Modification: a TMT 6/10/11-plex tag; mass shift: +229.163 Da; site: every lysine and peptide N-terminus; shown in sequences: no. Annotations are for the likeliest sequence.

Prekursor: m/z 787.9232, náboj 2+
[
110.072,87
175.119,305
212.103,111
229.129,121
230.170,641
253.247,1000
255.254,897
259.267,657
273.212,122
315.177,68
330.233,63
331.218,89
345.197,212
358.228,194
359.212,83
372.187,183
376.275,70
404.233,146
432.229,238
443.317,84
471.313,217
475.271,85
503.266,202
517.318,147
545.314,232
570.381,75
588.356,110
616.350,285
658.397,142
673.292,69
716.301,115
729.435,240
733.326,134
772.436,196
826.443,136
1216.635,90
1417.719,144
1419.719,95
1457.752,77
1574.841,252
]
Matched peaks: 175.119 = y1, 733.326 = y6, 1216.635 = y11, 359.212 = b1, 503.266 = b3, 616.350 = b4, 729.435 = b5, 716.301 = y6-NH3, 331.218 = a1, 475.271 = a3, 588.356 = a4, 1574.841 = precursor, 230.170 = tag ion
Sequence: EGSLLLPN[-17.0265]YNSR (very weak) / EGSLLLPNYN[-17.0265]SR (very weak)
These differ only in where the modification sits.

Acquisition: Species sampled: Lathyrus oleraceus subsp. oleraceus. Sample conditions: material: seed protein isolate. Proteins were proteolysed with trypsin. Source instrument: Q Exactive.